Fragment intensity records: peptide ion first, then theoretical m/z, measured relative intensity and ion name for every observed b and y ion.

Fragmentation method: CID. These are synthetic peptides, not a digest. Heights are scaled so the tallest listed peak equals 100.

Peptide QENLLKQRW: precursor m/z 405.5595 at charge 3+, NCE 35
• 181.103; 1 = y2^2+
• 205.097; 13 = y1
• 245.132; 2 = y3^2+
• 258.108; 4 = b2
• 309.180; 33 = y4^2+
• 361.198; 6 = y2
• 365.722; 100 = y5^2+
• 422.264; 22 = y6^2+
• 427.740; 3 = b7^2+
• 479.285; 54 = y7^2+
• 485.235; 4 = b4
• 489.257; 31 = y3
• 505.791; 13 = b8^2+
• 543.806; 9 = y8^2+
• 598.320; 3 = b5
• 617.352; 6 = y4
• 730.436; 1 = y5
• 854.473; 1 = b7

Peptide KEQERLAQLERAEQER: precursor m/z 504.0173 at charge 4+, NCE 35
• 175.119; 2 = y1
• 258.127; 1 = b4^2+
• 258.145; 1 = b2
• 262.149; 1 = b6^3+
• 281.135; 1 = y4^2+
• 285.828; 1 = b7^3+
• 304.162; 1 = y2
• 316.654; 1 = y5^2+
• 328.514; 1 = b8^3+
• 336.177; 1 = b5^2+
• 344.181; 1 = y8^3+
• 386.203; 1 = b3
• 386.867; 1 = y9^3+
• 392.719; 1 = b6^2+
• 394.704; 2 = y6^2+
• 428.238; 1 = b7^2+
• 432.220; 2 = y3
• 448.241; 1 = y11^3+
• 459.225; 1 = y7^2+
• 461.256; 1 = b11^3+
• 484.935; 2 = b12^3+
• 492.267; 1 = b8^2+
• 500.274; 1 = y12^3+
• 515.246; 1 = b4
• 515.767; 3 = y8^2+
• 527.950; 1 = b13^3+
• 543.289; 5 = y13^3+
• 548.809; 1 = b9^2+
• 561.263; 1 = y4
• 579.797; 4 = y9^2+
• 585.975; 40 = y14^3+
• 613.650; 4 = b15^3+
• 615.315; 3 = y10^2+
• 628.989; 100 = y15^3+
• 632.300; 6 = y5
• 671.347; 1 = b5
• 671.857; 3 = y11^2+
• 691.381; 1 = b11^2+
• 749.908; 1 = y12^2+
• 788.401; 1 = y6
• 791.421; 1 = b13^2+
• 814.429; 1 = y13^2+
• 917.444; 1 = y7
• 919.971; 1 = b15^2+
• 983.527; 1 = b8

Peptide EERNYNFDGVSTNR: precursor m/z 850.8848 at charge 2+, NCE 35
• 259.092; 1 = b2
• 289.162; 1 = y2
• 390.210; 1 = y3
• 415.194; 2 = b3
• 448.217; 1 = y8^2+
• 477.209; 5 = b7^2+
• 477.242; 5 = y4
• 505.239; 1 = y9^2+
• 529.237; 1 = b4
• 534.723; 1 = b8^2+
• 563.233; 1 = b9^2+
• 576.310; 2 = y5
• 612.768; 1 = b10^2+
• 633.331; 100 = y6
• 656.284; 1 = b11^2+
• 692.300; 1 = b5
• 706.807; 1 = b12^2+
• 721.842; 24 = y12^2+
• 748.358; 5 = y7
• 786.363; 35 = y13^2+
• 806.343; 3 = b6
• 895.427; 4 = y8
• 953.411; 2 = b7
• 1009.470; 5 = y9
• 1068.438; 82 = b8
• 1125.460; 1 = b9
• 1172.533; 4 = y10
• 1224.528; 5 = b10
• 1286.576; 5 = y11
• 1311.560; 1 = b11
• 1412.608; 1 = b12
• 1526.651; 3 = b13
• 1571.720; 1 = y13

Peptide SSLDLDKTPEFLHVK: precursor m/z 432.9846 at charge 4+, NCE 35
• 128.418; 1 = y3^3+
• 147.113; 7 = y1
• 166.113; 1 = y4^3+
• 175.071; 11 = b2
• 192.124; 1 = y3^2+
• 215.136; 1 = y5^3+
• 246.181; 1 = y2
• 248.666; 1 = y4^2+
• 258.150; 1 = y6^3+
• 288.155; 1 = b3
• 290.501; 2 = y7^3+
• 322.200; 11 = y5^2+
• 324.183; 3 = y8^3+
• 366.882; 6 = y9^3+
• 380.198; 1 = b7^2+
• 383.240; 4 = y3
• 403.182; 3 = b4
• 405.224; 3 = y10^3+
• 435.248; 2 = y7^2+
• 479.248; 1 = b9^2+
• 481.261; 1 = y12^3+
• 485.771; 2 = y8^2+
• 496.324; 5 = y4
• 516.266; 1 = b5
• 518.956; 100 = y13^3+
• 528.275; 1 = b14^3+
• 543.769; 3 = b10^2+
• 547.966; 23 = y14^3+
• 549.819; 4 = y9^2+
• 607.332; 10 = y10^2+
• 617.304; 1 = b11^2+
• 631.293; 1 = b6
• 643.393; 7 = y5
• 663.874; 23 = y11^2+
• 721.388; 25 = y12^2+
• 742.375; 1 = b13^2+
• 759.388; 1 = b7
• 772.435; 1 = y6
• 777.930; 1 = y13^2+
• 821.446; 1 = y14^2+
• 860.436; 1 = b8
• 869.488; 2 = y7
• 970.536; 1 = y8
• 1086.531; 1 = b10
• 1346.684; 1 = b12

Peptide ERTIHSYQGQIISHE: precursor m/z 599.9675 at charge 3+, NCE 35
• 194.103; 1 = b3^2+
• 243.121; 1 = y4^2+
• 285.119; 26 = y2
• 286.151; 7 = b2
• 319.174; 30 = b5^2+
• 362.690; 49 = b6^2+
• 363.693; 3 = y6^2+
• 372.151; 48 = y3
• 387.199; 5 = b3
• 392.203; 1 = y7^2+
• 444.222; 33 = b7^2+
• 456.233; 9 = y8^2+
• 485.235; 49 = y4
• 500.283; 35 = b4
• 508.251; 75 = b8^2+
• 536.762; 34 = b9^2+
• 537.764; 10 = y9^2+
• 581.280; 7 = y10^2+
• 598.320; 1 = y5
• 600.791; 4 = b10^2+
• 637.342; 66 = b5
• 649.810; 11 = y11^2+
• 657.333; 53 = b11^2+
• 706.352; 14 = y12^2+
• 713.875; 53 = b12^2+
• 724.374; 17 = b6
• 726.378; 14 = y6
• 756.876; 3 = y13^2+
• 757.392; 56 = b13^2+
• 783.400; 100 = y7
• 825.921; 14 = b14^2+
• 834.926; 1 = y14^2+
• 887.437; 22 = b7
• 911.458; 34 = y8
• 1015.496; 5 = b8
• 1072.517; 4 = b9
• 1074.521; 16 = y9
• 1161.553; 13 = y10
• 1200.576; 2 = b10
• 1298.612; 1 = y11
• 1313.660; 1 = b11
• 1426.744; 1 = b12
• 1513.776; 1 = b13

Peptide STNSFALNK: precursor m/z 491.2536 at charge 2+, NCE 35
• 147.113; 3 = y1
• 189.087; 29 = b2
• 223.142; 1 = y4^2+
• 261.156; 20 = y2
• 303.130; 5 = b3
• 340.192; 1 = y6^2+
• 374.240; 15 = y3
• 390.162; 15 = b4
• 397.214; 41 = y7^2+
• 445.277; 28 = y4
• 447.738; 10 = y8^2+
• 537.230; 6 = b5
• 592.345; 34 = y5
• 608.267; 10 = b6
• 679.377; 35 = y6
• 721.352; 11 = b7
• 793.420; 100 = y7
• 835.394; 6 = b8

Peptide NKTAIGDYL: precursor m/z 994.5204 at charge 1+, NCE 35
• 295.165; 1 = y2
• 344.193; 4 = b3
• 410.192; 1 = y3
• 415.230; 15 = b4
• 467.214; 4 = y4
• 528.314; 39 = b5
• 580.298; 17 = y5
• 585.336; 12 = b6
• 651.335; 14 = y6
• 700.362; 74 = b7
• 752.383; 23 = y7
• 863.426; 100 = b8
• 880.477; 10 = y8

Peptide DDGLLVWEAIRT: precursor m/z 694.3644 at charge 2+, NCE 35
• 231.061; 1 = b2
• 276.167; 11 = y2
• 288.083; 2 = b3
• 388.208; 1 = y6^2+
• 389.251; 6 = y3
• 401.167; 7 = b4
• 460.288; 9 = y4
• 514.251; 14 = b5
• 579.338; 1 = y10^2+
• 589.330; 12 = y5
• 613.319; 27 = b6
• 634.835; 100 = b11^2+
• 775.410; 49 = y6
• 799.398; 6 = b7
• 874.478; 30 = y7
• 928.441; 7 = b8
• 987.562; 18 = y8
• 999.478; 6 = b9
• 1100.646; 1 = y9
• 1112.562; 13 = b10
• 1157.668; 1 = y10
• 1268.663; 1 = b11
• 1272.695; 1 = y11

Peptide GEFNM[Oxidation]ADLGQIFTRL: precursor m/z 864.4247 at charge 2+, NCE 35
• 288.203; 8 = y2
• 334.140; 2 = b3
• 389.251; 21 = y3
• 448.183; 3 = b4
• 474.287; 1 = y8^2+
• 536.319; 100 = y4
• 567.319; 2 = y10^2+
• 595.218; 10 = b5
• 640.837; 3 = y11^2+
• 649.403; 57 = y5
• 666.255; 7 = b6
• 697.858; 17 = y12^2+
• 771.393; 42 = y13^2+
• 777.462; 17 = y6
• 781.282; 23 = b7
• 798.877; 59 = b14^2+
• 834.483; 82 = y7
• 894.366; 29 = b8
• 947.567; 37 = y8
• 951.388; 5 = b9
• 1062.594; 41 = y9
• 1079.446; 18 = b10
• 1133.631; 36 = y10
• 1192.530; 49 = b11
• 1280.667; 10 = y11
• 1339.599; 20 = b12
• 1394.710; 4 = y12
• 1440.646; 8 = b13
• 1541.778; 1 = y13
• 1596.748; 1 = b14

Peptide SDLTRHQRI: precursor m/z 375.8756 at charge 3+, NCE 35
• 132.102; 1 = y1
• 203.066; 9 = b2
• 208.634; 1 = y3^2+
• 277.164; 2 = y4^2+
• 287.153; 1 = b5^2+
• 288.203; 1 = y2
• 316.150; 1 = b3
• 355.214; 7 = y5^2+
• 355.683; 7 = b6^2+
• 405.738; 38 = y6^2+
• 416.262; 3 = y3
• 417.198; 1 = b4
• 419.712; 1 = b7^2+
• 462.280; 100 = y7^2+
• 497.762; 2 = b8^2+
• 519.794; 24 = y8^2+
• 553.320; 2 = y4
• 573.299; 1 = b5
• 710.358; 1 = b6
• 838.417; 1 = b7

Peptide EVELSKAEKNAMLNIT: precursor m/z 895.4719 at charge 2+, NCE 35
• 347.193; 2 = y3
• 358.161; 6 = b3
• 460.277; 4 = y4
• 471.245; 6 = b4
• 517.271; 1 = y9^2+
• 558.277; 10 = b5
• 591.317; 4 = y5
• 600.317; 3 = b11^2+
• 660.353; 5 = y12^2+
• 662.354; 4 = y6
• 686.372; 6 = b6
• 716.895; 10 = y13^2+
• 722.379; 14 = b13^2+
• 757.409; 18 = b7
• 776.397; 5 = y7
• 779.401; 39 = b14^2+
• 781.416; 12 = y14^2+
• 830.951; 7 = y15^2+
• 835.943; 76 = b15^2+
• 886.452; 100 = b8
• 904.492; 5 = y8
• 1014.547; 10 = b9
• 1033.535; 5 = y9
• 1104.572; 15 = y10
• 1128.589; 6 = b10
• 1199.627; 11 = b11
• 1232.667; 5 = y11
• 1319.699; 7 = y12
• 1330.667; 14 = b12
• 1432.783; 1 = y13
• 1443.751; 16 = b13
• 1557.794; 1 = b14

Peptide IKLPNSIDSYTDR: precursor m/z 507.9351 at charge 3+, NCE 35
• 175.119; 3 = y1
• 178.139; 1 = b3^2+
• 196.100; 1 = y3^2+
• 242.186; 19 = b2
• 277.632; 3 = y4^2+
• 290.146; 4 = y2
• 321.148; 6 = y5^2+
• 327.203; 4 = b6^2+
• 355.270; 6 = b3
• 378.662; 9 = y6^2+
• 383.745; 35 = b7^2+
• 391.194; 38 = y3
• 435.204; 6 = y7^2+
• 452.323; 2 = b4
• 484.774; 7 = b9^2+
• 535.741; 1 = y9^2+
• 554.257; 20 = y4
• 566.306; 12 = b10^2+
• 566.366; 12 = b5
• 584.267; 10 = y10^2+
• 616.830; 1 = b11^2+
• 640.810; 52 = y11^2+
• 641.289; 71 = y5
• 653.398; 19 = b6
• 674.343; 2 = b12^2+
• 704.857; 11 = y12^2+
• 756.316; 100 = y6
• 766.482; 11 = b7
• 869.400; 2 = y7
• 881.509; 6 = b8
• 956.432; 1 = y8
• 968.541; 1 = b9
• 1070.475; 1 = y9
• 1131.604; 1 = b10
• 1167.528; 1 = y10
• 1280.612; 1 = y11